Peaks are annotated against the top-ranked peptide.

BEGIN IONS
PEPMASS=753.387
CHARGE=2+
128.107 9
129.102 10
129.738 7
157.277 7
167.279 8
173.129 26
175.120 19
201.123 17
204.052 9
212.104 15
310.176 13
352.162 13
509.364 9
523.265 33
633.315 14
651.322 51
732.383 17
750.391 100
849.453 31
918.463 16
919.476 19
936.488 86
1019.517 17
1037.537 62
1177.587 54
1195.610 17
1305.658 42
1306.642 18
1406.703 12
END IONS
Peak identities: 175.120 [y1], 523.265 [y4], 651.322 [y5], 750.391 [y6], 849.453 [y7], 936.488 [y8], 1037.537 [y9], 1177.587 [y11], 1305.658 [y12], 1406.703 [y13], 201.123 [b2], 633.315 [y5-18], 732.383 [y6-18], 919.476 [y8-17], 1019.517 [y9-18], 173.129 [a2]
Likeliest peptide: VTQGT(-18.01)TSVVQSFNR (75%); VTQGTT(-18.01)SVVQSFNR (10%)
Localization is not certain.
Measured neutral mass: 1504.759 Da

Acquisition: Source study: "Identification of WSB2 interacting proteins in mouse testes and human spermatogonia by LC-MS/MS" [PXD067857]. The study's record names Homo sapiens and Mus musculus. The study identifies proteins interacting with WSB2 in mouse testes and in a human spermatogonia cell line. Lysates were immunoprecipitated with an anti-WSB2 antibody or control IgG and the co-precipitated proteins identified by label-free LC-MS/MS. The sample: material: spermatogonia cell line lysate; treatment: control IgG pull-down. The sample was digested using trypsin. Instrument for these spectra: Orbitrap Fusion Lumos. Fragments with a clear isotope pattern were recalculated as singly charged ions.